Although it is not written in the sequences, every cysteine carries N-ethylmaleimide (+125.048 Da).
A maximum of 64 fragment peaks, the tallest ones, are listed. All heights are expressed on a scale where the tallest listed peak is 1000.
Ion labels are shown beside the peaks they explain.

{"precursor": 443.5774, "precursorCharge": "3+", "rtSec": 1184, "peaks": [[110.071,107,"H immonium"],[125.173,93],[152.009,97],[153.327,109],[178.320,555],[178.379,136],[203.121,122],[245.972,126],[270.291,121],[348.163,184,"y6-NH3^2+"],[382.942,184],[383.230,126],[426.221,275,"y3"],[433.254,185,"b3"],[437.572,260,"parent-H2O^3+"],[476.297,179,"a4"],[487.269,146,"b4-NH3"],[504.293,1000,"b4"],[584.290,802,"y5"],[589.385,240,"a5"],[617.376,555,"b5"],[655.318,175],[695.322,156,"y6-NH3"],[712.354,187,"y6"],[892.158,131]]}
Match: RYIALQGTHNR
ID confidence: near certain
Elemental formula: C57H93N21O16; Theoretical neutral mass: 1327.7109 Da; Precursor mass error: -0.4 ppm; Intensity explained: 68%; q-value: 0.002; Measured neutral mass: 1327.710 Da; Stretches of unproven order: R1-I3, G7-T8, H9-R11

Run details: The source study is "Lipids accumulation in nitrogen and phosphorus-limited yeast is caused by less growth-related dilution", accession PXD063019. The study covers Yarrowia lipolytica and Rhodotorula toruloides. Peptides were generated by digestion with trypsin. Fragmentation used: HCD.